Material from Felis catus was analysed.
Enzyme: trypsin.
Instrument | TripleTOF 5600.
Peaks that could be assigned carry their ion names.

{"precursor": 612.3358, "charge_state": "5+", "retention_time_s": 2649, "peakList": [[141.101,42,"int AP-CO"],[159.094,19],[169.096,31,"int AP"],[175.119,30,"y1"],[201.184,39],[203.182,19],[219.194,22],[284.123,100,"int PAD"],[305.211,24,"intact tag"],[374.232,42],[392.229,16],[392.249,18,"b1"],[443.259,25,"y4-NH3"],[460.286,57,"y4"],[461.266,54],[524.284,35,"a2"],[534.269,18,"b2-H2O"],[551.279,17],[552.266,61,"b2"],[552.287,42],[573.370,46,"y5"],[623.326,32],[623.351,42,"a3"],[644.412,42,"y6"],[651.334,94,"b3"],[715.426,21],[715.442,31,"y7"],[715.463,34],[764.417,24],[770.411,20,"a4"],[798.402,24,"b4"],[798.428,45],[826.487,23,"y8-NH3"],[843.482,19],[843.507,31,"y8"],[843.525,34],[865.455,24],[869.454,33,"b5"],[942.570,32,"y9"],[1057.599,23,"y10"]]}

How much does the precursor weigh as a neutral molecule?
3056.643 Da, calculated as (m/z − 1.00728) × 5.

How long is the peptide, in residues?
Its length is 23 residues.

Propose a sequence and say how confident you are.
[iTRAQ8plex]-SC[Carbamidomethyl]VFAPADVTSEK[iTRAQ8plex]DVQAALTLAR 99%

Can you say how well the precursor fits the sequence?
The m/z calculates to 612.3358, so the error is 0.0 ppm.

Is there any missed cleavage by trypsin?
The count is 1, after K13.